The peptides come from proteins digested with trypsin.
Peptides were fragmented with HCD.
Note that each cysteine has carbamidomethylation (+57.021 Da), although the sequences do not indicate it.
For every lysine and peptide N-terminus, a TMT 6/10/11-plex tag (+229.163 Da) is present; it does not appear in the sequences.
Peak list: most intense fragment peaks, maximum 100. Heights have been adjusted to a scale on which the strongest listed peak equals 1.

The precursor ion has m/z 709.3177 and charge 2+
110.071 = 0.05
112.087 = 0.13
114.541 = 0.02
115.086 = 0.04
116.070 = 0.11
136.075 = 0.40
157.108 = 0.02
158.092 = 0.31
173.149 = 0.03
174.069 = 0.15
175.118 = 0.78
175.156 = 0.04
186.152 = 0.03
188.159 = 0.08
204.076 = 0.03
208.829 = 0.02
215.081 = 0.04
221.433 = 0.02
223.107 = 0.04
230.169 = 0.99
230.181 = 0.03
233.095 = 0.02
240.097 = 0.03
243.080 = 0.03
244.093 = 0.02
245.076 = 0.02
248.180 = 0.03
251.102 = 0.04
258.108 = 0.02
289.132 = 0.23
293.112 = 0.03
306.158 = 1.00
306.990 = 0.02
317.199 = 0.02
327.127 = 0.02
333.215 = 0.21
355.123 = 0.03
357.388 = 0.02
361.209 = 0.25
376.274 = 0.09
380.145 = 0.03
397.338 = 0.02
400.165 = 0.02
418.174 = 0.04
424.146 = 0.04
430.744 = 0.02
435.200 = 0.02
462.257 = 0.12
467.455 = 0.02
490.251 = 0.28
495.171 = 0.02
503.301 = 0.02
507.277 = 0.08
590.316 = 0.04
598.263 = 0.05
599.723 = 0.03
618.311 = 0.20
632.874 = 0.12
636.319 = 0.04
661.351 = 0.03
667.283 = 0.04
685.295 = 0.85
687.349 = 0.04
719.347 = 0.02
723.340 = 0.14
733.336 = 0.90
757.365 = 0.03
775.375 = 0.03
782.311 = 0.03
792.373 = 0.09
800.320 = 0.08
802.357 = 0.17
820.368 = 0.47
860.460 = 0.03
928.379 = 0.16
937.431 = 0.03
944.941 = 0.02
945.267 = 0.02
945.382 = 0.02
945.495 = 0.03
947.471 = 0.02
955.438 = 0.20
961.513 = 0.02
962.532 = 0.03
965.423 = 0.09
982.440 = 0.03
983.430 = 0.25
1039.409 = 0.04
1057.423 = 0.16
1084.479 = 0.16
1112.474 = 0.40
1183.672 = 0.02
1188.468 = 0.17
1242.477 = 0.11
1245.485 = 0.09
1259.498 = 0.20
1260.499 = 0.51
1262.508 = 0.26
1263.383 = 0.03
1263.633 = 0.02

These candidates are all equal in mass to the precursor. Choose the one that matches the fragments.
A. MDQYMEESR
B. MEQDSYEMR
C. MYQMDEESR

Choice B (MEQDSYEMR). Tally of matched b and y ions: 3 for A, 15 for B and 3 for C.

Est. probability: 99%
Peaks accounted for: 112.087: Imm-R-NH3, 136.075: Imm-Y, 157.108: y1-H2O+, 158.092: y1-NH3+, 175.118: y1+, 223.107: internal SY-CO, 230.169: cleaved tag, 240.097: internal EQ-H2O, 244.093: internal QD, 251.102: internal SY, 258.108: internal EQ, 289.132: y2-NH3+, 293.112: internal YE, 306.158: y2+, 333.215: a1+, 361.209: b1+, 380.145: internal SYE, 418.174: y3-NH3+, 435.200: y3+, 462.257: a2+, 490.251: b2+, 495.171: internal DSYE, 590.316: a3+, 598.263: y4+, 618.311: b3+, 667.283: y5-H2O+, 685.295: y5+, 733.336: b4+, 782.311: y6-H2O+, 792.373: a5+, 800.320: y6+, 802.357: b5-H2O+, 820.368: b5+, 928.379: y7+, 955.438: a6+, 965.423: b6-H2O+, 983.430: b6+, 1039.409: y8-H2O+, 1057.423: y8+, 1084.479: a7+, 1112.474: b7+